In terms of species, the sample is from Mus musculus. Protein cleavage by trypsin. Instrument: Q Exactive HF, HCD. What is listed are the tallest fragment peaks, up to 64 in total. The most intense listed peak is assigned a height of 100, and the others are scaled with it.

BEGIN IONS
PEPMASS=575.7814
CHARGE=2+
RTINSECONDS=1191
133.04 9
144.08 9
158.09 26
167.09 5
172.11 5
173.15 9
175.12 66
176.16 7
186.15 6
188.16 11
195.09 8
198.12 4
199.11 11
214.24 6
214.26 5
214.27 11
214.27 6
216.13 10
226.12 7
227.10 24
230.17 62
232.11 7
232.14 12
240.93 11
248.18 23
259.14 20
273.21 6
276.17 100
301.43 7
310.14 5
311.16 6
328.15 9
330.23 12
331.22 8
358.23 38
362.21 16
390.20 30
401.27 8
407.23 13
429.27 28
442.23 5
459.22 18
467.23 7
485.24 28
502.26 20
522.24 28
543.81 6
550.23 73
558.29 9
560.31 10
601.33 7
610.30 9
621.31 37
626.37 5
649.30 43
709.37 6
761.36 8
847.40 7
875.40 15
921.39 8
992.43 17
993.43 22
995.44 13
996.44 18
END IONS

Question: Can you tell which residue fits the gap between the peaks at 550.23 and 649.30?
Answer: The spacing comes out at 99.07. That corresponds to valine (V), residue mass 99.07.

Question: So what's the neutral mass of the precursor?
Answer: Take the m/z, subtract 1.00728, multiply what remains by 2, and you get 1149.548 Da.

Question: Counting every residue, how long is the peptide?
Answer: Number of residues: 7.

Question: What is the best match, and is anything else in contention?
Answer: (tmt)-C(cam)C(cam)VPETR, probability 0.99

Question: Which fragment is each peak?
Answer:
mz,ion
133.04,imm. C(cam)
158.09,y1-NH3
175.12,y1
199.11,PE-CO internal
227.10,PE internal
230.17,intact tag
259.14,y2-NH3
276.17,y2
310.14,PET-H2O internal
328.15,PET internal
362.21,a1
390.20,b1
485.24,y4-NH3
502.26,y4
522.24,a2
550.23,b2
601.33,y5
621.31,a3
649.30,b3
761.36,y6
847.40,a5
875.40,b5